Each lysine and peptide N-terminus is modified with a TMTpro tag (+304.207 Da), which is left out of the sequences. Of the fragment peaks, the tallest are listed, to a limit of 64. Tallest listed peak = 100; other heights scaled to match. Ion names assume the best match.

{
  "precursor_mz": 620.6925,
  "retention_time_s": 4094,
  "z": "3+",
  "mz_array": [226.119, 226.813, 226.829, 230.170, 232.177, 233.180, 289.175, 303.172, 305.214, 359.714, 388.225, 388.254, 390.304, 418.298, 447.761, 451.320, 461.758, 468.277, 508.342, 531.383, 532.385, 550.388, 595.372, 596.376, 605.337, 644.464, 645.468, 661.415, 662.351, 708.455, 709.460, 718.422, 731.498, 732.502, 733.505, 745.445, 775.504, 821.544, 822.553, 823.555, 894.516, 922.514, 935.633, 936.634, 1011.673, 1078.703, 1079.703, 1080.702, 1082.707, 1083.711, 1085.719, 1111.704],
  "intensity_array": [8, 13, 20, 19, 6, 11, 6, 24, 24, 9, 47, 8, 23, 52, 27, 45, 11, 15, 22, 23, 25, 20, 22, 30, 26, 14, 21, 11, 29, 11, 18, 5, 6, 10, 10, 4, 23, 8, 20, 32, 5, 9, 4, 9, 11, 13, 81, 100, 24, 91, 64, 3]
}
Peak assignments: 451.320 (y1) | 550.388 (y2) | 775.504 (y4) | 388.254 (y4(2+)) | 468.277 (b1) | 605.337 (b2) | 303.172 (b2(2+)) | 718.422 (b3) | 359.714 (b3(2+)) | 388.225 (b4(2+)) | 922.514 (b5) | 461.758 (b5(2+)) | 661.415 (y3-17) | 894.516 (a5) | 305.214 (whole tag)
Proposed sequence: YHLGFYPQVK
ID confidence: 99%
Modified residues: only the fixed ones
Calculated monoisotopic mass: 1859.0591 Da
Precursor error: -1.8 ppm
Share of listed intensity explained: 24%
Cleavages seen: 8 of 9
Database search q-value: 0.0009
Order taken from the database: P7-Q8

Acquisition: Source organism: Bdellovibrio bacteriovorus HD100. The sample: strain: HD100 and K-12 MG1655; material: cell pellet; genotype: wild type; medium: Ca/HEPES buffer. Peptides were generated by digestion with trypsin. Acquisition was done on Orbitrap Fusion Lumos.